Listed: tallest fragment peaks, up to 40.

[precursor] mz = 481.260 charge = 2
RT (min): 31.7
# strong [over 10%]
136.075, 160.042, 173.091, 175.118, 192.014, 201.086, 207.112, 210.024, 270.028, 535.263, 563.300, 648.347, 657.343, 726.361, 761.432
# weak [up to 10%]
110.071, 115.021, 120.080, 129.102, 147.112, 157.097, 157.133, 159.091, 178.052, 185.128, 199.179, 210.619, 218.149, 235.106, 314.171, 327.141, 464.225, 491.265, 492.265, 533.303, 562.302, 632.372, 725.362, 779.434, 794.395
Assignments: 175.118 (y1) | 464.225 (y4) | 535.263 (y5) | 648.347 (y6) | 761.432 (y7) | 201.086 (b2) | 314.171 (b3) | 173.091 (a2)
Peptide candidates:
- AELIASAMR, probability 99%
Mods: none | Molecular formula: C40H72N12O13S | Intensity explained: 25% | Backbone bonds with an ion: 5 of 8 | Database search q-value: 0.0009 | Order taken from the database: A1-E2, S6-M8

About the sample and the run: Enzyme: trypsin. Which instrument? Q Exactive HF.